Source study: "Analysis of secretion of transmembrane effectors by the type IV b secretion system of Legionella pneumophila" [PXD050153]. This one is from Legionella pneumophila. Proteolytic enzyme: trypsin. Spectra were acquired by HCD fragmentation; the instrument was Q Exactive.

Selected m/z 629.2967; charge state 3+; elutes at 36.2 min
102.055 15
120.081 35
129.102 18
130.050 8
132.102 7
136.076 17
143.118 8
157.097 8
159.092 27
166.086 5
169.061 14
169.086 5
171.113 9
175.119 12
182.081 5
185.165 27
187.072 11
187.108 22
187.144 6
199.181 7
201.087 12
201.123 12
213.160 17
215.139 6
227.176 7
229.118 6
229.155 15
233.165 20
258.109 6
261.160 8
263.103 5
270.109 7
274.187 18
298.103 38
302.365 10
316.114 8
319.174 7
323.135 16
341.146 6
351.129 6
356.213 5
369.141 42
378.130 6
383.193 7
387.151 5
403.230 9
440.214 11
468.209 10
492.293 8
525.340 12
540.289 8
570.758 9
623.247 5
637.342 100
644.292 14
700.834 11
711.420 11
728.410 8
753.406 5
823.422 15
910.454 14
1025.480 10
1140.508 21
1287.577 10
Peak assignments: 102.055 a1, 120.081 immonium F, 143.118 internal AV-CO, 159.092 immonium W, 169.061 b2-H2O, 171.113 internal AV, 175.119 y1, 185.165 internal VL-CO, 187.072 b2, 201.087 internal EA, 201.123 internal EV-CO, 213.160 internal VL, 229.118 internal EV, 233.165 internal LF-CO, 258.109 internal GEA, 261.160 internal LF, 263.103 internal FD, 274.187 y2, 298.103 b3-H2O, 316.114 b3, 319.174 y5^2, 369.141 b4-H2O, 378.130 internal FDD, 387.151 b4, 403.230 y3, 468.209 b5-H2O, 540.289 y4, 570.758 y9^2, 637.342 y5, 644.292 y10^2, 700.834 y11^2, 823.422 y6, 910.454 y7, 1025.480 y8, 1140.508 y9, 1287.577 y10
Peptide call: EGEAVLFDDSWPHEVR, secure, 99%
Mods: none
Chemical formula: C84H120N22O28
Intensity explained: 70%
Backbone bonds with an ion: 14 of 15
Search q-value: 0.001
Neutral mass: 1884.868 Da
Order not fixed by the main ion series: E1-G2